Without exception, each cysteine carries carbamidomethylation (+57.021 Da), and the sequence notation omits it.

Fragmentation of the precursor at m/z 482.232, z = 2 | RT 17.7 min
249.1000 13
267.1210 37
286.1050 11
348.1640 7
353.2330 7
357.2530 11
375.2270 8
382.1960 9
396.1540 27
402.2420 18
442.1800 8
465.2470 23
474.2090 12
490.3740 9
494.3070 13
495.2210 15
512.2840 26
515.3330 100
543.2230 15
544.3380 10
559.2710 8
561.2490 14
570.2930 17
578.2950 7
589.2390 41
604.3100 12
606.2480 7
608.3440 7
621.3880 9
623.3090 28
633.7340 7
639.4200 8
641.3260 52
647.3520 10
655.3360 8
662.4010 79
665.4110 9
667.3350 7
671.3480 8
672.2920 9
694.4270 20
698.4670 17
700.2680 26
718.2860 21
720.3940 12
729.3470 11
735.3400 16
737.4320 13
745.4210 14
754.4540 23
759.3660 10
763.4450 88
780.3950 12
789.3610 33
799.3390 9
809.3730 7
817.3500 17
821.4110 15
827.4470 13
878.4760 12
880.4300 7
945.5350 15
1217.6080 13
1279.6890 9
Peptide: (+27.99)-FFEHEVK
How sure: medium
Matched peaks: 375.2270 y3, 512.2840 y4, 641.3260 y5, 589.2390 b4, 718.2860 b5, 817.3500 b6, 623.3090 y5-H2O, 700.2680 b5-H2O, 799.3390 b6-H2O, 561.2490 a4, 789.3610 a6

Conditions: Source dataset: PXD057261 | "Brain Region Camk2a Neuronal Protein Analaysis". Source organism: Mus musculus. The sample: extract: BONCAT-labelled protein enrichment (DBCO beads). Proteins were digested with trypsin. Instrument of acquisition: timsTOF Pro.